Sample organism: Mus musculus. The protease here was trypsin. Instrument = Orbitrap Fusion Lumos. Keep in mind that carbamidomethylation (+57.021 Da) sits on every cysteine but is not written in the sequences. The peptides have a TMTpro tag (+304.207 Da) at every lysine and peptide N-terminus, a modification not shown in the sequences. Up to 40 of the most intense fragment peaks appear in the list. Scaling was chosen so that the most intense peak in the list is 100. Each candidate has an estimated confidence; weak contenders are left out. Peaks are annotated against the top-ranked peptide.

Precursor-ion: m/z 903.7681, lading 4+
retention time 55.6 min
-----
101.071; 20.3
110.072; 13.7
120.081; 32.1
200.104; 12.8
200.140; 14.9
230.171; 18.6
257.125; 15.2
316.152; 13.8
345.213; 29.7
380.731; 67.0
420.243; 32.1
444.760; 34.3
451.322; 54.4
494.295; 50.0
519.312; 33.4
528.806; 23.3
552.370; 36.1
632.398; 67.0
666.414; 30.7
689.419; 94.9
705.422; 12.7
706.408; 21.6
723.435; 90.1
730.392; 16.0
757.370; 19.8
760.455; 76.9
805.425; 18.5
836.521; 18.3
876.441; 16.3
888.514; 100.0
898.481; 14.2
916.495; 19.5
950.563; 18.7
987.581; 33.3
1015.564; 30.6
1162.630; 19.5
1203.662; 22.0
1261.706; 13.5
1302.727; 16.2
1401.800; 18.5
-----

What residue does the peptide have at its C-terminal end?
That is lysine (K).

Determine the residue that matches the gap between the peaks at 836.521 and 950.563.
A difference of 114.042 is observed; it matches asparagine (N), residue mass 114.043.

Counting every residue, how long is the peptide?
29 amino acid residues.

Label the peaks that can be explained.
mz,ion
451.322,y1
552.370,y2
666.414,y3
723.435,y4
836.521,y5
950.563,y6
420.243,b1
519.312,b2
632.398,b3
689.419,b4
760.455,b5
888.514,b6
987.581,b7
1203.662,b9
1302.727,b10
1401.800,b11
705.422,y4-H2O
706.408,y4-NH3
200.104,internal-AQ
257.125,internal-GAQ
316.152,internal-VSE
101.071,imm(Q)
110.072,imm(H)
120.081,imm(F)

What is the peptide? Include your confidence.
DVLGAQVSEVVPLPEHGVSVVFVNLGNTK - almost certain

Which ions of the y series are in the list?
y1, y2, y3, y4, y5 and y6.

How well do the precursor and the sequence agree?
The theoretical m/z is 903.7628, which gives an error of +5.9 ppm.

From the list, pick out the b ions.
b1, b2, b3, b4, b5, b6, b7, b9, b10 and b11.